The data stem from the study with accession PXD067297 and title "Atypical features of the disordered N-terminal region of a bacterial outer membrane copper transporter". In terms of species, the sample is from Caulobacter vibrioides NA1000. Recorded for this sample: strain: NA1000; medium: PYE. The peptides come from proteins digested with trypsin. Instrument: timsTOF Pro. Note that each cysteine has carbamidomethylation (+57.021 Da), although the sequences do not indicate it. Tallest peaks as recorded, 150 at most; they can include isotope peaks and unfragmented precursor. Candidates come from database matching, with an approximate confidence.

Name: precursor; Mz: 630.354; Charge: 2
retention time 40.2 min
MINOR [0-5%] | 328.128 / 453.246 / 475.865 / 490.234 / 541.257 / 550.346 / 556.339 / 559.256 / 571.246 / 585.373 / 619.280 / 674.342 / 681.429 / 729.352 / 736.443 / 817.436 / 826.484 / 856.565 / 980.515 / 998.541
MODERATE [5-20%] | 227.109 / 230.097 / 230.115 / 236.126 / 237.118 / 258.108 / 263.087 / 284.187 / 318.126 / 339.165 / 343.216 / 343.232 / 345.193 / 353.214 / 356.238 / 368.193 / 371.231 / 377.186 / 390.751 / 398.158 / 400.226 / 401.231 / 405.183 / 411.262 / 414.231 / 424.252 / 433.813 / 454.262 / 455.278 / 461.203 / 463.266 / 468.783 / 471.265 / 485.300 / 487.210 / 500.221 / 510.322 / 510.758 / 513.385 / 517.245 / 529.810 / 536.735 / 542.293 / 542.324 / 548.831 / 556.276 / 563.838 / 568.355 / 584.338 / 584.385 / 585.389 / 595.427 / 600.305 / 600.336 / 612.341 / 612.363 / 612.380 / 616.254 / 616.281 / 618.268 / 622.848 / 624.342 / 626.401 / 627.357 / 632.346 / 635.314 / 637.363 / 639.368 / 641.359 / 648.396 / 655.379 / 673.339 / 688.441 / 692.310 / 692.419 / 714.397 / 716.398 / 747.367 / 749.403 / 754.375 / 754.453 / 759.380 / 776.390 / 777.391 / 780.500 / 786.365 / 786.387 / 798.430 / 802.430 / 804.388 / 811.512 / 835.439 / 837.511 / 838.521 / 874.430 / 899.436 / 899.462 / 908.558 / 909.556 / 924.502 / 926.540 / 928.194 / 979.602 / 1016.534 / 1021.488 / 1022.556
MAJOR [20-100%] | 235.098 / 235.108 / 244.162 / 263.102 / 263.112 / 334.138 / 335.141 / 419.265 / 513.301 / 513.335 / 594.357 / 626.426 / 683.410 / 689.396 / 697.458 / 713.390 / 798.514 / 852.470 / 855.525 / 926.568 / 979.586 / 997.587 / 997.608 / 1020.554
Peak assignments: internal AGT at 230.12; a2 at 235.11; y2 at 244.16; b2 at 263.10; b3 at 334.14; b3 isotope at 335.14; y3 at 343.23; y8-H2O 2+ at 390.75; b4 at 405.18; y9-H2O 2+ at 419.27; y10-NH3 2+ at 455.28; y5 at 513.34; y12-H2O 2+ at 563.84; b7-H2O at 616.28; y6 at 626.43; y7 at 697.46; b8-H2O at 729.35; b8 at 747.37; a9 at 776.39; y8-H2O at 780.50; b9-H2O at 786.39; y8 at 798.51; b9 at 804.39; y9-H2O at 837.51; y9 at 855.53; b10-H2O at 899.46; y10-H2O at 908.56; y10-H2O isotope at 909.56; y10 at 926.57; y11-H2O at 979.59; y11 at 997.61; b11-H2O at 998.54; b11 at 1016.53
Potential peptides:
- DFAAGTAIGIVPK: 99%
PTMs: none
Calculated monoisotopic mass: 1258.6921 Da
Intensity explained: 45%
Bonds covered: 10 of 12
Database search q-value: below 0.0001
From protein: TVP38/TMEM64 family membrane protein (CCNA_01607, A0A0H3C8D5)
Precursor neutral mass: 1258.693 Da
Order not fixed by the main ion series: D1-F2, P12-K13